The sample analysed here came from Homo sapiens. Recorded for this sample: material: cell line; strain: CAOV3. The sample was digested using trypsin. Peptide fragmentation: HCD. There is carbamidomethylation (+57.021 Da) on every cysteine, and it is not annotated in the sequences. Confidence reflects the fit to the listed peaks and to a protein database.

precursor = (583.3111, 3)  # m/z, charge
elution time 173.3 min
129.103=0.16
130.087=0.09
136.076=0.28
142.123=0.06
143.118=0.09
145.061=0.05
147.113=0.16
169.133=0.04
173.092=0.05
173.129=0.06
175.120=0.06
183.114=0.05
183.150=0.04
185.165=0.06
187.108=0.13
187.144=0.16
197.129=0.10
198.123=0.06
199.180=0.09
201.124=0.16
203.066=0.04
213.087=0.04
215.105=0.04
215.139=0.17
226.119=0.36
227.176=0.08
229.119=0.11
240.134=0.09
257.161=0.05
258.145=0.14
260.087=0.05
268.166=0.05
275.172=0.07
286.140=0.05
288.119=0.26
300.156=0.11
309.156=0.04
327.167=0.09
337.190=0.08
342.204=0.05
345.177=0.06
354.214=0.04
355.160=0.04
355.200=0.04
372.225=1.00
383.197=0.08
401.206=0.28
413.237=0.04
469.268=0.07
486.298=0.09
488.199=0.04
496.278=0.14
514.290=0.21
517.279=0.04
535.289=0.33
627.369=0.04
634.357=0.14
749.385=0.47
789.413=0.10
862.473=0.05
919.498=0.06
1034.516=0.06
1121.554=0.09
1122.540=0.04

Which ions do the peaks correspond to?
147.113 → y1
275.172 → y2
372.225 → y3
535.289 → y4
634.357 → y5
749.385 → y6
862.473 → y7
919.498 → y8
1034.516 → y9
1121.554 → y10
215.139 → b2
401.206 → b4
514.290 → b5
627.369 → b6
129.103 → y1-H2O
130.087 → y1-NH3
257.161 → y2-H2O
258.145 → y2-NH3
354.214 → y3-H2O
355.200 → y3-NH3
517.279 → y4-H2O
197.129 → b2-H2O
268.166 → b3-H2O
383.197 → b4-H2O
496.278 → b5-H2O
187.144 → a2
173.092 → int(TA)
173.129 → int(LS-CO)
183.114 → int(LS-H2O)
187.108 → int(DV-CO)
198.123 → int(PQ-CO)
199.180 → int(LL-CO)
201.124 → int(LS)
203.066 → int(SN(+0.98))
215.105 → int(DV)
226.119 → int(PQ)
227.176 → int(LL)
229.119 → int(DL)
260.087 → int(SN(+0.98)G)
286.140 → int(N(+0.98)GI)
288.119 → int(TAD)
300.156 → int(ADL)
342.204 → int(DLL)
413.237 → int(ADLL)
136.076 → Imm-Y

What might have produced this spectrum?
ITADLLSN(+0.98)GIDVYPQK
Reliability: secure, 99%

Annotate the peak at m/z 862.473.
Peak m/z 862.473 -> y7: the last 7 residues (IDVYPQK), charge 1+.

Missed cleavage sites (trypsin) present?
It has none.